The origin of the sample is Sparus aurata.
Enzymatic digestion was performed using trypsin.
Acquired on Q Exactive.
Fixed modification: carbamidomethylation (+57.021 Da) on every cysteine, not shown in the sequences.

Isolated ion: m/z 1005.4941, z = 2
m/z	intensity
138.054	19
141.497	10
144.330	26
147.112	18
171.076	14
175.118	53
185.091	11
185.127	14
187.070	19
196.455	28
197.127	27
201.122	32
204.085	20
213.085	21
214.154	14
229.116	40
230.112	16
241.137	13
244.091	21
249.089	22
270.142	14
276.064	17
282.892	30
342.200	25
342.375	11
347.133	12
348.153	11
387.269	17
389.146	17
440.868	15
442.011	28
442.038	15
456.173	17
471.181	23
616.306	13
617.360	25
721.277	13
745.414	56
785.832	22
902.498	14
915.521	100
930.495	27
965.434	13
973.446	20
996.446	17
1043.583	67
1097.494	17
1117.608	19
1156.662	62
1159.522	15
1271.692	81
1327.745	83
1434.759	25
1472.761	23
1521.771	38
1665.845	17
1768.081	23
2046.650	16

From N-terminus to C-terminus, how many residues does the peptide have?
A total of 19 residues.

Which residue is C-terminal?
Arginine (R).

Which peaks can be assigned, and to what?
175.118 [y1] | 387.269 [y3] | 617.360 [y5] | 745.414 [y6] | 915.521 [y8] | 1043.583 [y9] | 1156.662 [y10] | 1271.692 [y11] | 1434.759 [y12] | 1521.771 [y13] | 1665.845 [y15] | 244.091 [b3] | 471.181 [b6-H2O] | 721.277 [b8-H2O] | 342.200 [internal ELV]

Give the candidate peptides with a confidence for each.
GGETGSSYDLQGIQTELVR (99%)

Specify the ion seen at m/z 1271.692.
Ion y11 is the peak at m/z 1271.692: the last 11 residues (DLQGIQTELVR), charge 1+.